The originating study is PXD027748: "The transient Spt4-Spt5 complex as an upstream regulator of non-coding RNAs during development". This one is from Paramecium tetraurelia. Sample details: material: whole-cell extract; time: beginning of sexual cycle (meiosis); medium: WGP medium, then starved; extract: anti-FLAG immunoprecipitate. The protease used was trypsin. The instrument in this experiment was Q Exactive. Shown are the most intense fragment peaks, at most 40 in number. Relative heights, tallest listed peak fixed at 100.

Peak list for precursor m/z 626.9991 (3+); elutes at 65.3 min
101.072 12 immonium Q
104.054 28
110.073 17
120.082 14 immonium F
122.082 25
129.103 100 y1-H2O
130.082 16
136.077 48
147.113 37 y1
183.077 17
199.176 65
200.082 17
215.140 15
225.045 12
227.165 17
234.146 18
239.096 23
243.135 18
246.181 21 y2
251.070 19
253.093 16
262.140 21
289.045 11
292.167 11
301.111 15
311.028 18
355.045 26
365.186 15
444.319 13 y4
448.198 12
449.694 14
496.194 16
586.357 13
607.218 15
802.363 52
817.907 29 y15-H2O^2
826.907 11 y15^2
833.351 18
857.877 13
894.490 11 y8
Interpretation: IIQEGSDKNSFTDVVVK
Match confidence: high
Calculated monoisotopic mass: 1877.9735 Da
Precursor mass error: +1.1 ppm
Source protein: Succinate--CoA ligase [ADP-forming] subunit beta, mitochondrial (GSPATT00009157001, A0CPP8)
Position in protein: 49-65
Species: Paramecium tetraurelia
Neutral mass: 1877.975 Da